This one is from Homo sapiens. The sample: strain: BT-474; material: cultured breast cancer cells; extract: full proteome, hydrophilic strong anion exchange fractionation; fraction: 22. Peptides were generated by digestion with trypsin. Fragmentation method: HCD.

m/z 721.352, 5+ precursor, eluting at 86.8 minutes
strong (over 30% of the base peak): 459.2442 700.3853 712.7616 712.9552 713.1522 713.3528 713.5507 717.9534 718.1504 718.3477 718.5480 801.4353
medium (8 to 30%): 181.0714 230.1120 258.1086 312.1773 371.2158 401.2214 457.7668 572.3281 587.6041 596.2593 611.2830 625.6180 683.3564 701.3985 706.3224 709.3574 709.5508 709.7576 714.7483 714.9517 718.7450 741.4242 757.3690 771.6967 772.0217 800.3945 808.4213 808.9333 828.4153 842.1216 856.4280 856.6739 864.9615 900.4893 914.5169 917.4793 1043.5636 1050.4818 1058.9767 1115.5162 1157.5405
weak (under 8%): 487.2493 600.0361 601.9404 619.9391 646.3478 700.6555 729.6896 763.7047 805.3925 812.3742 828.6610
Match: [Carbamyl]-HLNRPTLDDSSEEEHAIEITTQEITQLFHR
Confidence: 90%
Molecular formula: C153H240N46O55; Monoisotopic mass: 3601.7397 Da; Cleavages seen: 14 of 29; Protein match: Syntaxin-16 (STX16, O14662); Taxon: Homo sapiens
Interpreted peaks:
  181.0714 b1
  312.1773 y2
  401.2214 y6++
  457.7668 y7++
  459.2442 y3
  487.2493 b8-NH3++
  572.3281 y4
  601.9404 b15+++
  625.6180 b16+++
  646.3478 y16+++
  683.3564 y5-NH3
  700.3853 y5
  706.3224 b18+++
  717.9534 p-NH3^5
  718.1504 p-NH3^5 M+1
  718.3477 p-NH3^5 M+2
  718.5480 p-NH3^5 M+3
  801.4353 y6
  808.4213 y13++
  864.9615 y14++
  900.4893 y15++
  914.5169 y7
  1043.5636 y8
  1050.4818 b18-NH3++
  1058.9767 b18++
  1115.5162 b19++
  1157.5405 b20-NH3++